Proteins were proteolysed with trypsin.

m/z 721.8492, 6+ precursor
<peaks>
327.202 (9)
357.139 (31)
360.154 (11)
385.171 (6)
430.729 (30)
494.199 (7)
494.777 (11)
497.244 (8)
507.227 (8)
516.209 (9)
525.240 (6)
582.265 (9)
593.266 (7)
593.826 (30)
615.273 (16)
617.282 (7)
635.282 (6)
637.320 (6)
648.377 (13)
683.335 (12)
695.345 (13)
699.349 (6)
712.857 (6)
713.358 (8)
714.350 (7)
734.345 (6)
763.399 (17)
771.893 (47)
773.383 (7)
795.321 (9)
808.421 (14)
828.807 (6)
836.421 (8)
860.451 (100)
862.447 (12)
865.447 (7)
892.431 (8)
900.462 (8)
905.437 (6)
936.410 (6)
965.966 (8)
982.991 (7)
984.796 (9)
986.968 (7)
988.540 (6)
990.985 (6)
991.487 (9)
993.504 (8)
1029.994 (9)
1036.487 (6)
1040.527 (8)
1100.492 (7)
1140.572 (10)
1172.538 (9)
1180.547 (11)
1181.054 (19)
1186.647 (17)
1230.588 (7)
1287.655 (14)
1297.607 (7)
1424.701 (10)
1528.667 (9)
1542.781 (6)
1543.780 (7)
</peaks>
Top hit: GMSAQTHGLLGQFFHPFDFQVSDVHPGSDPTKPDATMVVK (prob. 0.60)
Matched peaks: y6+ = 648.377 | y7+ = 763.399 | y8+ = 860.451 | y8++ = 430.729 | y9+ = 988.540 | y9++ = 494.777 | y11+ = 1186.647 | y11++ = 593.826 | y15+ = 1542.781 | y15++ = 771.893 | y19++ = 990.985 | y20++ = 1040.527 | y25+++ = 905.437 | b11-NH3+ = 1036.487 | internal-PTK = 327.202 | internal-PGSD = 357.139 | internal-PFD = 360.154 | internal-PDAT = 385.171 | internal-PDATM = 516.209 | internal-PFDFQ = 635.282 | internal-PFDFQV = 734.345 | y19++ 13C = 991.487 | y15+ 13C = 1543.780